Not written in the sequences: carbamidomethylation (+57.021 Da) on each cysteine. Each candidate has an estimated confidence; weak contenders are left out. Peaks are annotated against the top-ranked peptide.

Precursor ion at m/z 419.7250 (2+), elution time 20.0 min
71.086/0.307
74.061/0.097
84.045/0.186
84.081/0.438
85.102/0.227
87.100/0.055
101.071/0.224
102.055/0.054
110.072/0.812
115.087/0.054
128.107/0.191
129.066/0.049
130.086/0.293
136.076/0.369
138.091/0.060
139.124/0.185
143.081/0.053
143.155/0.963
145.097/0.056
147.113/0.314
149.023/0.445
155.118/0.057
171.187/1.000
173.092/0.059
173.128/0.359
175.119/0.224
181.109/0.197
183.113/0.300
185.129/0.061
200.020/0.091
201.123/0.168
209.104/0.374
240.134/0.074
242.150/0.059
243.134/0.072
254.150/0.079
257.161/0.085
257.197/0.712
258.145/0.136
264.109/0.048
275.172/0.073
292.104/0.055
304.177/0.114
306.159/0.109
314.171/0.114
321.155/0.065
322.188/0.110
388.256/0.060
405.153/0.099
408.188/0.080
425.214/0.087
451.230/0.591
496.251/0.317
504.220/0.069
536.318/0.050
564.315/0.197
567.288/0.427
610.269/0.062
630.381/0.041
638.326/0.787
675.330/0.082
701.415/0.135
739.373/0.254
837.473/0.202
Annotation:
| m/z | ion |
|---|---|
| 175.119 | y1 +R |
| 425.214 | y3 +SY |
| 496.251 | y4 +A |
| 567.288 | y5 +A |
| 638.326 | y6 +A |
| 739.373 | y7 +T |
| 201.123 | b2 +VT |
| 321.155 | y2-NH3 |
| 408.188 | y3-NH3 |
| 183.113 | b2-H2O |
| 254.150 | b3-H2O |
| 173.128 | a2 |
| 74.061 | T immonium |
| 136.076 | Y immonium |
Matches:
  VTAAASYR (prob. 99%)
Chemical formula: C36H59N11O12
Calculated monoisotopic mass: 837.4345 Da
Error: +1.2 ppm
Share of listed intensity explained: 26%
Cleavages seen: 6 of 7
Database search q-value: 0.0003
Measured neutral mass: 837.435 Da
Likely also present: HALELQK, charge 2, m/z 419.74; its peaks: y1 147.113, b2 209.104, y2 275.172, b3 322.188, y3 388.256, b4 451.230, b5 564.315, y5 630.381, y6 701.415

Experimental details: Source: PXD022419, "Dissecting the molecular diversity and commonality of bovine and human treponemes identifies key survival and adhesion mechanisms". Conditions of this sample: organism: Treponema phagedenis; material: cell pellet. The proteins underwent trypsin digestion. Instrument for these spectra: Q Exactive.